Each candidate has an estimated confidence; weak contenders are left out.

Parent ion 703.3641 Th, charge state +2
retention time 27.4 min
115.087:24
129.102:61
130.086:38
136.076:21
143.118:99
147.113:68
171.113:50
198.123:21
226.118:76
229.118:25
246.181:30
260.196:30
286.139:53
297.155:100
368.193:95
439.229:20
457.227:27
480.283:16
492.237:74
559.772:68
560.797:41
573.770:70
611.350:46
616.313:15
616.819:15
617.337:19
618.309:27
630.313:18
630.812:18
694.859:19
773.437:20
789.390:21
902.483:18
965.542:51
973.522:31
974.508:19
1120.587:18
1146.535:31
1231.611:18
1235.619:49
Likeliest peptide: AVDFAERHGYIK
Conf.: high
PTMs: none; Formula: C64H96N18O18; Calculated monoisotopic mass: 1404.7150 Da; Explained intensity: 58%; Backbone bonds with an ion: 10 of 11; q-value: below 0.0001; Taxon: Homo sapiens
Assigned peaks:
  147.113 y1
  260.196 y2
  480.283 y4
  617.337 y5
  773.437 y6
  902.483 y7
  973.522 y8
  1120.587 y9
  560.797 y9 2+
  1235.619 y10
  618.309 y10 2+
  171.113 b2
  286.139 b3
  789.390 b7
  492.237 b9 2+
  1146.535 b10
  573.770 b10 2+
  630.313 b11 2+
  129.102 y1-H2O
  130.086 y1-NH3
  143.118 a2
  694.859 precursor-NH3 2+
  136.076 imm(Y)
  630.812 b11 2+ isotope

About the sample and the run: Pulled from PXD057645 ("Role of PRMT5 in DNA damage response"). The analysed material came from Homo sapiens. Digested with trypsin. Instrument and fragmentation method: Orbitrap Exploris 240, HCD.